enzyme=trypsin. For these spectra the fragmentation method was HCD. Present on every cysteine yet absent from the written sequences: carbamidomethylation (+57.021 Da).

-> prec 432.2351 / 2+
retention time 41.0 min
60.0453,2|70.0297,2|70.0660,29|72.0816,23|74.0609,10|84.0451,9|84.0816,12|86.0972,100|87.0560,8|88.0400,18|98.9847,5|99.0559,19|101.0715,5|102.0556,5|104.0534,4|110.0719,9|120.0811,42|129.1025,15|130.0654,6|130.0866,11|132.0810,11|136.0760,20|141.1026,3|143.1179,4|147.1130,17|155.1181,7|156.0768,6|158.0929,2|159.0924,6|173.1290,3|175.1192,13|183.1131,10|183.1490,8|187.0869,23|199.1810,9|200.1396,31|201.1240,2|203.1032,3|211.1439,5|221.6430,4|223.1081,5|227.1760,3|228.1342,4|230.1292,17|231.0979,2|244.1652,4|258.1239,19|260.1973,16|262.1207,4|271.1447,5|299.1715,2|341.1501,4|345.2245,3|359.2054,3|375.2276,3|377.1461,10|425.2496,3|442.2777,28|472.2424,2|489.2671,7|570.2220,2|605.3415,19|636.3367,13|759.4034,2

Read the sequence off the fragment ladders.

Charge 2+ and m/z 432.2351 put the neutral mass of the precursor at 862.456 Da.

y ladder, starting at 19.018 for water plus a proton, read from the C-terminus:
y1 147.1130: +128.0952 = K
y2 260.1973: +113.0843 = L/I
y3 375.2276: +115.0303 = D
y4 489.2671: +114.0395 = N
y5 636.3367: +147.0696 = F
From the end of the y ladder to the whole peptide (MH+): 227.13 = a mass that would fit A + R, or L/I + N, or Q + V

Partial sequence: (227.13 Da)FNDLK. Any L could be I.

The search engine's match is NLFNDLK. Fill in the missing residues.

- NL: calculated 227.127, observed 227.13
Its calculated mass is 862.455 Da, and the precursor gives 862.456.

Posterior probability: 99%
Ions assigned: imm(K-NH3) (84.0816) | imm(L/I) (86.0972) | a1 (87.0560) | imm(D) (88.0400) | imm(F) (120.0811) | y1-H2O (129.1025) | y1-NH3 (130.0866) | y1 (147.1130) | a2 (200.1396) | b2 (228.1342) | y2 (260.1973) | y3 (375.2276) | int(FND) (377.1461) | y4-NH3 (472.2424) | y4 (489.2671) | y5 (636.3367)